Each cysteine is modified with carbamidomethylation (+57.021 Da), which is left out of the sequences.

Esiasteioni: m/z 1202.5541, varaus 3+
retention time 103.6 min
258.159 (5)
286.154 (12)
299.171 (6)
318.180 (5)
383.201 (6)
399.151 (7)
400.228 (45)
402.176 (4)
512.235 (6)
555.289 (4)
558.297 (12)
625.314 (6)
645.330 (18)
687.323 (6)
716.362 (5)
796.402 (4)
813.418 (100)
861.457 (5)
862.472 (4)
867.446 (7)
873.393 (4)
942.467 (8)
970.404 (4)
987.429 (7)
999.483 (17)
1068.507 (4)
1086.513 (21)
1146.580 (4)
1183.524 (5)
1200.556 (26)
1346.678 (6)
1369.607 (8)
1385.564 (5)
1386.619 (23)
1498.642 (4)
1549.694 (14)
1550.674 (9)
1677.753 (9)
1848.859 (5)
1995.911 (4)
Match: VWSQWADNPDGELLFGIQYWNSGEPASGTPAGR
ID confidence: secure
Share of listed intensity explained: 89%
Protein: Uncharacterized protein (NITMOv2_4476, A0A0K2GIT2)
Taxon: Nitrospira moscoviensis
Order not shown by the fragments: V1-W2, S3-W5, A6-D7, P9-E12, L14-I17, G28-T29, P30-R33
Explained peaks: 258.159 = a2; 286.154 = b2; 299.171 = internal GIQ; 318.180 = internal LFG; 383.201 = y4-NH3; 399.151 = internal PDGE; 400.228 = y4; 402.176 = internal WSQ; 512.235 = internal PDGEL; 558.297 = y6; 625.314 = internal PDGELL; 645.330 = y7; 687.323 = b5; 716.362 = y8; 813.418 = y9; 873.393 = b7; 942.467 = y10; 970.404 = b8-NH3; 987.429 = b8; 999.483 = y11; 1068.507 = y12-H2O; 1086.513 = y12; 1183.524 = y13-NH3; 1200.556 = y13; 1369.607 = y14-NH3; 1385.564 = b12; 1386.619 = y14; 1498.642 = b13; 1549.694 = y15; 1677.753 = y16

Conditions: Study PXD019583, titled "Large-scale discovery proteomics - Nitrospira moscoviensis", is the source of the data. The origin of the sample is Nitrospira moscoviensis. Experimental condition: run type: fraction series; strain: M-1; genome: NZ_CP011801.1; material: cells; medium: NOB mineral salts medium with nitrite; setting: membrane bioreactor, steady state; extract: soluble protein fraction, high pH reversed-phase fractionated; fraction: high pH fraction 8. Proteolysis was carried out with trypsin. The data come from Q Exactive.